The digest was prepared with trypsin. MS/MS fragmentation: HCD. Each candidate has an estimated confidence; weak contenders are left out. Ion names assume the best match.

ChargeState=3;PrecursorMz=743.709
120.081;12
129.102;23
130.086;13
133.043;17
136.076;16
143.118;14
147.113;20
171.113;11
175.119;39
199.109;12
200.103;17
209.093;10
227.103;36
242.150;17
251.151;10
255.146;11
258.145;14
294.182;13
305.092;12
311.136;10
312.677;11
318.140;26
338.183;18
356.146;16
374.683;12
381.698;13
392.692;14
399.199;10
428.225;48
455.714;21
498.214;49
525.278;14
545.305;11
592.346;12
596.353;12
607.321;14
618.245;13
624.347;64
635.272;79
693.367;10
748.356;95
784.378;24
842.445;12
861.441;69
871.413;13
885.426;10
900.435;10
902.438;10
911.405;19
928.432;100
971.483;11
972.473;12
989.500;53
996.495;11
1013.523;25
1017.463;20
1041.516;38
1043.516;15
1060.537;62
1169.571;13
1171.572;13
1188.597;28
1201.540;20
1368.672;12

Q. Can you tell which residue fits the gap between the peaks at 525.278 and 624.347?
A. The peaks are 99.069 apart, matching valine (V) with residue mass 99.068.

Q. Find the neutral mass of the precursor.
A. The neutral mass is 2228.105 Da, from (m/z − 1.00728) × 3.

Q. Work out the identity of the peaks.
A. 175.12 = y1, 338.18 = y2, 498.21 = y3, 635.27 = y4, 318.14 = y4^2, 748.36 = y5, 374.68 = y5^2, 861.44 = y6, 989.50 = y7, 1060.54 = y8, 1188.60 = y9, 428.23 = b3, 525.28 = b4, 624.35 = b5, 312.68 = b5^2, 784.38 = b6, 392.69 = b6^2, 871.41 = b7, 928.43 = b8, 1041.52 = b9, 1169.57 = b10, 1368.67 = b12, 618.25 = y4-NH3, 972.47 = y7-NH3, 1043.52 = y8-NH3, 1171.57 = y9-NH3, 607.32 = b5-NH3, 911.41 = b8-NH3, 455.71 = b8-H2O^2, 596.35 = a5, 900.44 = a8, 1013.52 = a9, 143.12 = int. GL-CO, 171.11 = int. GL, 199.11 = int. EP-CO, 200.10 = int. QA, 209.09 = int. EP-H2O, 227.10 = int. EP, 242.15 = int. LQ, 251.15 = int. LH, 258.15 = int. SGL, 305.09 = int. C[Carbamidomethyl]SG, 133.04 = immonium C(cam), 136.08 = immonium Y

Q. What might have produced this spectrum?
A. [Carbamyl]-RVEPVC[Carbamidomethyl]SGLQAQILHC[Carbamidomethyl]YR (99%)

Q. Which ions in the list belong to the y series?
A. y1, y2, y3, y4, y5, y6, y7, y8 and y9.

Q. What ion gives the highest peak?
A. m/z 928.432 is due to b8, that is, the first 8 residues (RVEPVCSG), charge 1+.

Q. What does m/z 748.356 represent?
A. The ion y5 gives the peak at m/z 748.356; it corresponds to the last 5 residues (LHCYR), charge 1+.

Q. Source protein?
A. MICOS complex subunit MIC25 (CHCHD6, Q9BRQ6), residues 192 to 209.